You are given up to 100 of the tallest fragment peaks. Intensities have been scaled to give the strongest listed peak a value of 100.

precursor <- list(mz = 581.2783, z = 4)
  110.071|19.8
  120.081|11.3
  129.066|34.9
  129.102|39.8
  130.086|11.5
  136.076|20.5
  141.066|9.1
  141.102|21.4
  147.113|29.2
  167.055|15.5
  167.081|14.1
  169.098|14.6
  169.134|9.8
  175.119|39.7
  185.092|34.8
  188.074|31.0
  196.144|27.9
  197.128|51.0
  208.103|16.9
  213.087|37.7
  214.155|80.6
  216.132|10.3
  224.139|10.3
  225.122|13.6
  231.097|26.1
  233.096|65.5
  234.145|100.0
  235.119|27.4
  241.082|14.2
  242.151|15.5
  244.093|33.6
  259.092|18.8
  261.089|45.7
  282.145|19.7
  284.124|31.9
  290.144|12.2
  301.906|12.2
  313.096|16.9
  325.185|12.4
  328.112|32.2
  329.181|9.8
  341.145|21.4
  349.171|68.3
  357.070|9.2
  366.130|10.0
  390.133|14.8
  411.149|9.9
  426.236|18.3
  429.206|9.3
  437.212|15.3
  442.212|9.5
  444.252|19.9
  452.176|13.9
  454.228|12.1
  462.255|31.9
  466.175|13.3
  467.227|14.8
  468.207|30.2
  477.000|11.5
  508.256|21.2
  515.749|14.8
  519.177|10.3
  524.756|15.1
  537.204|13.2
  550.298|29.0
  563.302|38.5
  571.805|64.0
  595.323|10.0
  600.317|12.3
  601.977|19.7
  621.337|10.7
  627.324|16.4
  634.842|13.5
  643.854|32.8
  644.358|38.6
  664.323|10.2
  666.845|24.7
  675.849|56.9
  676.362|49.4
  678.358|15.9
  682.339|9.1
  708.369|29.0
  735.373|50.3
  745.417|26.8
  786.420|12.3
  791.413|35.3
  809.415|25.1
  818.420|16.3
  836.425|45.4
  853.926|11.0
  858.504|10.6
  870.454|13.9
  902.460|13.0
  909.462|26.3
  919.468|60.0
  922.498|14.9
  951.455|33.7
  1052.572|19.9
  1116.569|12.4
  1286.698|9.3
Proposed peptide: MEEEPADGIPHGHITSLSVM(ox)R
Posterior probability: 99%
Modifications: oxidation on M20 | Bond coverage: 14 of 20 | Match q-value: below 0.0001 | From protein: N-acetyltransferase domain-containing protein (BJF96_g2647, A0A2J8CBJ6) | Protein positions: 69-89 | Organism: Verticillium dahliae | Precursor neutral mass: 2321.084 Da | Order taken from the database: M1-E2, D7-I9, G12-H13, S18-M20
Annotation:
immonium H: 110.071
y1: 175.119
a2: 233.096
int(ADG): 244.093
b2: 261.089
int(PAD): 284.124
int(PADG): 341.145
b3: 390.133
y4-CH4SO: 444.252
int(PADGI): 454.228
y4: 508.256
b4: 519.177
y11-CH4SO²⁺: 595.323
y17³⁺: 601.977
y5: 621.337
y11²⁺: 627.324
y12-CH4SO²⁺: 643.854
y12-CH4SO²⁺+i: 644.358
y12-H2O²⁺: 666.845
y12²⁺: 675.849
y6: 708.369
y7-CH4SO: 745.417
y15-CH4SO²⁺: 786.420
y7-H2O: 791.413
y7: 809.415
y15²⁺: 818.420
y16²⁺: 853.926
y8-CH4SO: 858.504
y17²⁺: 902.460
y8: 922.498
y10: 1116.569
y12-CH4SO: 1286.698

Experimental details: Protein digestion was performed with trypsin. For these measurements the instrument was Q Exactive and fragmentation was done by HCD.